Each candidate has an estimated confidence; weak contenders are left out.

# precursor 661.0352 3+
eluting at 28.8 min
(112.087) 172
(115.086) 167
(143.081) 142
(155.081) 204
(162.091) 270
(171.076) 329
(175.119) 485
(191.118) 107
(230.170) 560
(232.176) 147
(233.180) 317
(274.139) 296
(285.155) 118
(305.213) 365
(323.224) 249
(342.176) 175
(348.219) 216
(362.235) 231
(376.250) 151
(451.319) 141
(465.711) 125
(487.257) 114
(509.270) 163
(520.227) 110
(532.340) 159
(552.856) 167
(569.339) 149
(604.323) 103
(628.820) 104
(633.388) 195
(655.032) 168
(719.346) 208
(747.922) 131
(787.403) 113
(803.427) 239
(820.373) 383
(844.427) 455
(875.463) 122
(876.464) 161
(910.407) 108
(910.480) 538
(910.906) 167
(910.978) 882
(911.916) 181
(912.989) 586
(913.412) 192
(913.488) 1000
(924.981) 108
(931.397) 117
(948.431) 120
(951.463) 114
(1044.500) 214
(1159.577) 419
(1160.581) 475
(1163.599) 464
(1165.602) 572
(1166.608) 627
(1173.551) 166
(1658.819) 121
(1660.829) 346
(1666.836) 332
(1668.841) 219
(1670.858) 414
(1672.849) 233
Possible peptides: {"[+304.2071]-AK[+304.2071]EAEGGAATAGPSR": 0.99}
Formula: C71[13C]14H143N21[15N]4O28
Precursor mass error: -2.4 ppm
Source protein: Vacuolar protein sorting-associated protein 18 homolog (VPS18, Q9P253)
Position in protein: 915-929
Neutral mass: 1980.084 Da
Assigned peaks:
(112.087) 172 Imm-R-NH3
(115.086) 167 unassigned
(143.081) 142 unassigned
(155.081) 204 unassigned
(162.091) 270 unassigned
(171.076) 329 unassigned
(175.119) 485 y1
(191.118) 107 unassigned
(230.170) 560 unassigned
(232.176) 147 unassigned
(233.180) 317 unassigned
(274.139) 296 unassigned
(285.155) 118 unassigned
(305.213) 365 cleaved tag
(323.224) 249 unassigned
(342.176) 175 y3-NH3
(348.219) 216 unassigned
(362.235) 231 unassigned
(376.250) 151 b1
(451.319) 141 unassigned
(465.711) 125 unassigned
(487.257) 114 y5
(509.270) 163 unassigned
(520.227) 110 unassigned
(532.340) 159 unassigned
(552.856) 167 unassigned
(569.339) 149 b5^2+
(604.323) 103 unassigned
(628.820) 104 unassigned
(633.388) 195 unassigned
(655.032) 168 precursor-H2O^3+
(719.346) 208 unassigned
(747.922) 131 b10^2+
(787.403) 113 y9
(803.427) 239 y14^2+
(820.373) 383 unassigned
(844.427) 455 y10
(875.463) 122 unassigned
(876.464) 161 unassigned
(910.407) 108 unassigned
(910.480) 538 unassigned
(910.906) 167 unassigned
(910.978) 882 unassigned
(911.916) 181 unassigned
(912.989) 586 unassigned
(913.412) 192 unassigned
(913.488) 1000 unassigned
(924.981) 108 unassigned
(931.397) 117 unassigned
(948.431) 120 unassigned
(951.463) 114 unassigned
(1044.500) 214 y12
(1159.577) 419 unassigned
(1160.581) 475 unassigned
(1163.599) 464 unassigned
(1165.602) 572 unassigned
(1166.608) 627 unassigned
(1173.551) 166 y13
(1658.819) 121 unassigned
(1660.829) 346 unassigned
(1666.836) 332 unassigned
(1668.841) 219 unassigned
(1670.858) 414 unassigned
(1672.849) 233 unassigned

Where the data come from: The sample was taken from Homo sapiens. Proteolytic enzyme: trypsin. Fragment spectra were generated by HCD and measured on Orbitrap Exploris 480.